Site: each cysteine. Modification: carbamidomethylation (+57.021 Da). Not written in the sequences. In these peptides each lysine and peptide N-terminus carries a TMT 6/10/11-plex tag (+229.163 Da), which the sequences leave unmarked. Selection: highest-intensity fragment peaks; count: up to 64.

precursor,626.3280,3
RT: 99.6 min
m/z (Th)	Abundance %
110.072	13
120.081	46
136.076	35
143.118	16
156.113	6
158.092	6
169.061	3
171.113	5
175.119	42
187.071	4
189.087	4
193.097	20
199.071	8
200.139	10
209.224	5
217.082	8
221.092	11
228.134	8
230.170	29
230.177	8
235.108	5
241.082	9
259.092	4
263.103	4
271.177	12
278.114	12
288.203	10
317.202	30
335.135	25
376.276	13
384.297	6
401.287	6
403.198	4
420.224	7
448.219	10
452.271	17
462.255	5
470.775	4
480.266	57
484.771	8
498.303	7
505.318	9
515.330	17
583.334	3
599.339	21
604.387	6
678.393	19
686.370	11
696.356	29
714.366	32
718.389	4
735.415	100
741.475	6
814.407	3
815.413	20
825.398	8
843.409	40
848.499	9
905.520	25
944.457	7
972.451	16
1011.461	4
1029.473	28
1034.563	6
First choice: SYFSEEGIGYNIIR, secure, 99%
Chemical formula: C83[13C]4H130N19[15N]O26; Explained intensity: 89%; Cleavages seen: 12 of 13; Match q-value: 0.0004; Source protein: Lysosomal acid glucosylceramidase (GBA1, P04062); Organism: Homo sapiens
Labelled peaks: 735.42 y6 | 480.27 b2 | 120.08 imm F | 175.12 y1 | 843.41 b5 | 136.08 imm Y | 714.37 b4 | 317.20 b1 | 696.36 b4-H2O | 230.17 cleaved tag | 1029.47 b7 | 905.52 y8 | 335.14 int GYN | 599.34 a3 | 815.41 a5 | 193.10 int GY-CO | 678.39 y5 | 452.27 a2 | 515.33 y4 | 972.45 b6 | 143.12 int GI-CO | 271.18 y2-NH3 | 278.11 int YN | 686.37 a4 | 221.09 int GY | 200.14 int NI-CO | 448.22 int IGYN | 288.20 y2 | 241.08 int EE-H2O | 848.50 y7 | 199.07 int SE-H2O | 228.13 int NI | 217.08 int SE | 825.40 b5-H2O | 498.30 y4-NH3 | 944.46 a6 | 401.29 y3 | 1034.56 y9 | 158.09 y1-NH3 | 462.26 b2-H2O | 171.11 int GI | 235.11 int FS | 189.09 int SE-CO | 259.09 int EE | 718.39 y6-NH3 | 187.07 int EG | 1011.46 b7-H2O | 169.06 int EG-H2O

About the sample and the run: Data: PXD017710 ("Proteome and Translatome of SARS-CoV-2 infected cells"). This one is from Homo sapiens. Experimental condition: run type: fraction series; material: cells; fraction: 4. Peptides were generated by digestion with trypsin. Run on Q Exactive HF, fragmented with HCD.